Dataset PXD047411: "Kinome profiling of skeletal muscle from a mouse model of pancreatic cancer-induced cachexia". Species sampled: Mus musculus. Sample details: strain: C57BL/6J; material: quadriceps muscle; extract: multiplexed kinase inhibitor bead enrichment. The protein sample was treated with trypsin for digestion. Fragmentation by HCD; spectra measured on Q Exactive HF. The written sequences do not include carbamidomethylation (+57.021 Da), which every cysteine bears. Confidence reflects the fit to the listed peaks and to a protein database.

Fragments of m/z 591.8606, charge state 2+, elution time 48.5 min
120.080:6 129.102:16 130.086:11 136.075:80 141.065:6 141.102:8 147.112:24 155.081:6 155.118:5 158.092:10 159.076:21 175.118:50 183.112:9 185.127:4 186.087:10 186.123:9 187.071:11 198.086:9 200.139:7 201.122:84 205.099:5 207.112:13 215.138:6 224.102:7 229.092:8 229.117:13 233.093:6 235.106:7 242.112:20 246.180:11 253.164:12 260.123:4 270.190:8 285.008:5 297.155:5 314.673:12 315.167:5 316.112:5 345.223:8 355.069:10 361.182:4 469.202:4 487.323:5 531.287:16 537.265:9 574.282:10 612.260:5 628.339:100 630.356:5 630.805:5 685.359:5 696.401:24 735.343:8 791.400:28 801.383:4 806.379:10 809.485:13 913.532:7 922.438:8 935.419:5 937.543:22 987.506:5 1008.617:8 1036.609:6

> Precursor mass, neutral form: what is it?
The value is 1181.707 Da, the product of (m/z − 1.00728) and 2.

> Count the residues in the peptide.
10 amino acid residues.

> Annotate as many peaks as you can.
147.112: y1 +K; 246.180: y2 +V; 487.323: y4 +LQ; 913.532: y8; 270.190: b2 +LR; 696.401: b6; 809.485: b7 +L; 937.543: b8 +Q; 1036.609: b9 +V; 129.102: y1-H2O; 130.086: y1-NH3; 253.164: b2-NH3; 1008.617: a9

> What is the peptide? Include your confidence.
LRPLTDLQVK
Reliability: almost certain, 99%

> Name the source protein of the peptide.
Titin (Ttn, A2ASS6), residues 14166 to 14175.

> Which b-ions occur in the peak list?
b2, b6, b7, b8 and b9.

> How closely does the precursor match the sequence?
Since the calculated m/z is 591.8639, the error works out to -5.5 ppm.

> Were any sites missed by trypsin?
None.